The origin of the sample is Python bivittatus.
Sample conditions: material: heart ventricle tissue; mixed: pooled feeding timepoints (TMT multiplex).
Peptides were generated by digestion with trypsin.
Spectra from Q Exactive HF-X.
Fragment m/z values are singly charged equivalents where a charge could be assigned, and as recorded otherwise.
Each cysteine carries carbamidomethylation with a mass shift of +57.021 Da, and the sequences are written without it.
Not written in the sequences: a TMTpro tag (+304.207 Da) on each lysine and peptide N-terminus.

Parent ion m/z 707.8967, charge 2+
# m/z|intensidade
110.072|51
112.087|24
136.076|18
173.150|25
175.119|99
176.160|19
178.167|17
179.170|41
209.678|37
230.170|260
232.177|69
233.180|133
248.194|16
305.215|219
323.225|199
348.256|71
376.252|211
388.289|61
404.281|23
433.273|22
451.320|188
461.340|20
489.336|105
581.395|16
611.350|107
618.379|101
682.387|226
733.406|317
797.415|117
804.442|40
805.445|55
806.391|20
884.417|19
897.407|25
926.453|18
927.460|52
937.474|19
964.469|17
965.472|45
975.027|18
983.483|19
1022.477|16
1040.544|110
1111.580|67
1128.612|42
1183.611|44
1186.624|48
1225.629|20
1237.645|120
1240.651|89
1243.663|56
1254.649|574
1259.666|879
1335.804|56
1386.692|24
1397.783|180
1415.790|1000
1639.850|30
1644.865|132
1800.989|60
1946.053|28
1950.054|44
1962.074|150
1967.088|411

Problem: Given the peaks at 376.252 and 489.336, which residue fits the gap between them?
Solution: The observed gap, 113.084, agrees with the residue mass of leucine or isoleucine (L/I), 113.084.

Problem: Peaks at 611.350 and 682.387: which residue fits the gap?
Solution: The separation is 71.037, consistent with alanine (A) at residue mass 71.037.

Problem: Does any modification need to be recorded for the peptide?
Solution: No, nothing to report.

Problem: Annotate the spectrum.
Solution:
- 733.406: b_4
- 682.387: y_3
- 305.215: tag ion
- 376.252: b_1
- 451.320: y_1
- 797.415: y_4
- 611.350: y_2
- 489.336: b_2
- 618.379: b_3
- 348.256: a_1
- 804.442: b_5
- 461.340: a_2
- 926.453: y_5
- 964.469: b_6

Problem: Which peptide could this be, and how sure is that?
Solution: ALEDACK (prob. 0.99)